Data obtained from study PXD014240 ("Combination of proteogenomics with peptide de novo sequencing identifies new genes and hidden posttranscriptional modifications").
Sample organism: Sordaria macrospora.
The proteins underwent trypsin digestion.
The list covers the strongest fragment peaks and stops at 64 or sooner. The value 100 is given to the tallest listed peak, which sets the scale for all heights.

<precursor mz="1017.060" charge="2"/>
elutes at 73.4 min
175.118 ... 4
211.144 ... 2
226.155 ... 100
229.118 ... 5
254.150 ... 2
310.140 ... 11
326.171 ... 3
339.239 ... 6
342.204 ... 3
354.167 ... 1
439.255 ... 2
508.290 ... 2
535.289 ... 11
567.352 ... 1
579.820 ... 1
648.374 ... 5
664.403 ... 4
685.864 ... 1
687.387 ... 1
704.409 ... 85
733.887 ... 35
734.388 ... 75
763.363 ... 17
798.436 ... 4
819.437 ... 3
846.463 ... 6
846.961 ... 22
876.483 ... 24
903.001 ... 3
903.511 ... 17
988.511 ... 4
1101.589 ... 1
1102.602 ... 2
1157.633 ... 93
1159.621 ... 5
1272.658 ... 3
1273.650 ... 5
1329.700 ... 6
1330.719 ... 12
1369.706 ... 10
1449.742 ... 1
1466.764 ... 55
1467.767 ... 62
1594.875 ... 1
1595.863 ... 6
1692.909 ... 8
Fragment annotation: 175.118 [y1 +R], 508.290 [y4 +GYL], 704.409 [y6 +PV], 819.437 [y7 +D], 1157.633 [y10 +PQL], 1272.658 [y11 +D], 1369.706 [y12 +P], 1466.764 [y13 +P], 733.887 [y13^2+], 846.463 [y15^2+ +PK], 903.001 [y16^2+ +I], 229.118 [b2 +ID], 342.204 [b3 +I], 439.255 [b4 +P], 567.352 [b5 +K], 664.403 [b6 +P], 876.483 [b8 +PD], 1101.589 [b10 +PQ], 1329.700 [b12 +LD], 687.387 [y6-17], 1449.742 [y13-17], 211.144 [IP internal], 226.155 [PK internal], 254.150 [PVG internal], 310.140 [PPD internal], 326.171 [DIP internal], 339.239 [IPK internal], 535.289 [PKPPD internal], 1467.767 [y13 isotope]
First choice: IDIPKPPDPQLDPVGYLR
How sure: 0.99
Mods: none
Calculated mass: 2032.0993 Da
Bond coverage: 12 of 17
From protein: Uncharacterized protein (SMACR_03939, A0A8S9A350)
Protein's organism: Sordaria macrospora
Residues whose order the peaks leave open: I1-D2, P9-Q10, P13-V14, G15-L17